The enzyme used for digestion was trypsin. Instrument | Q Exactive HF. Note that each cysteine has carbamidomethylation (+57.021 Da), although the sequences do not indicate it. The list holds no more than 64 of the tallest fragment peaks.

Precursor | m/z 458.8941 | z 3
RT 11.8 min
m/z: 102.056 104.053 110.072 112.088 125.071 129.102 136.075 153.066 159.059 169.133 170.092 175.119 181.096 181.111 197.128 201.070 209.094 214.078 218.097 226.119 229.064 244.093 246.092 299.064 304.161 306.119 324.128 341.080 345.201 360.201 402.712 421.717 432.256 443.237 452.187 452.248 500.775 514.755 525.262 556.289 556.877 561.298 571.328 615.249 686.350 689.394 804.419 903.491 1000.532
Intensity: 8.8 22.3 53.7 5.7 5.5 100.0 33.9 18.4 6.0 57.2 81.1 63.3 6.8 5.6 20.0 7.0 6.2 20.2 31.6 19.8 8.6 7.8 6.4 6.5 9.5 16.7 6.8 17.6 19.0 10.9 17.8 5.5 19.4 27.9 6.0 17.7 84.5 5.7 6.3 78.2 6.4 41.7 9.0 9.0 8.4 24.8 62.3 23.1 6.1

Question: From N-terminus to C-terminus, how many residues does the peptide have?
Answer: Number of residues: 11.

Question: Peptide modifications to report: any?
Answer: Modifications to report: none.

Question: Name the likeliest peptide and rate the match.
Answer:
- NMEPVDKEKER 99%

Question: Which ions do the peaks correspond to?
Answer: 102.056 is imm. E; 104.053 is imm. M; 112.088 is imm. R-NH3; 169.133 is internal-PV-CO; 175.119 is y(1); 197.128 is internal-PV; 218.097 is a(2); 229.064 is b(2)-NH3; 246.092 is b(2); 304.161 is y(2); 345.201 is y(5)++; 402.712 is y(6)++; 432.256 is y(3); 443.237 is y(7)-H2O++; 452.248 is y(7)++; 500.775 is y(8)++; 556.289 is y(9)-H2O++; 561.298 is y(4); 689.394 is y(5); 804.419 is y(6); 903.491 is y(7); 1000.532 is y(8)

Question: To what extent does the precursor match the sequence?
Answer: The deviation from the calculated m/z of 458.8942 is -0.3 ppm.

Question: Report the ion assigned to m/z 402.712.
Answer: Ion y(6)++ is the peak at m/z 402.712: the last 6 residues (DKEKER), charge 2+.